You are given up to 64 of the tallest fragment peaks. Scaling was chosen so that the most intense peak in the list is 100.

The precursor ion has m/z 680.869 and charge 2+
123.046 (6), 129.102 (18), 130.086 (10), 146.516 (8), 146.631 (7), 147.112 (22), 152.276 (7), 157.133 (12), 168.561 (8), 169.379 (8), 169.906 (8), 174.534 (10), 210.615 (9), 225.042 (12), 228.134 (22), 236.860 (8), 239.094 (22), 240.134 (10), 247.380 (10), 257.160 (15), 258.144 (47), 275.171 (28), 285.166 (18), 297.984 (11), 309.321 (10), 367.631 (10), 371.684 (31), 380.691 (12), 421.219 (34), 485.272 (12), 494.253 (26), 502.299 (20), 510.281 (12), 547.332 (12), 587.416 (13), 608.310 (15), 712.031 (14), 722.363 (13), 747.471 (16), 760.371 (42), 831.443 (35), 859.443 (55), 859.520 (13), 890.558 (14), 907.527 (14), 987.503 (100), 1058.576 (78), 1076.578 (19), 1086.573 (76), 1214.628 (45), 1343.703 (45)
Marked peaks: y1 at 147.112, y2 at 275.171, y4 at 502.299, y9 at 1076.578, b2 at 285.166, b4 at 510.281, b6 at 760.371, b6^2+ at 380.691, b7 at 859.443, b8 at 987.503, b8^2+ at 494.253, b9 at 1086.573, b10 at 1214.628, y1-H2O at 129.102, y1-NH3 at 130.086, y2-H2O at 257.160, y2-NH3 at 258.144, y4-NH3 at 485.272, y9-H2O at 1058.576, b6-H2O^2+ at 371.684, b7-H2O^2+ at 421.219, a7 at 831.443, internal-VQ at 228.134
Top candidate: RQPQYSVQVQK (0.99)
PTMs: none
Molecular formula: C59H97N19O18
Theoretical neutral mass: 1359.7259 Da
Matched intensity: 69%
Bonds covered: 7 of 10
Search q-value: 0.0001
Measured neutral mass: 1359.723 Da

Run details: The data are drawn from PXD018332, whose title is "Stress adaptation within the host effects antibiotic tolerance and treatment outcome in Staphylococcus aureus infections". The sample originates from Staphylococcus aureus. Sample details: extract: insoluble protein fraction, trypsin digest. Proteins were cut into peptides with trypsin. Acquisition was done on Q Exactive.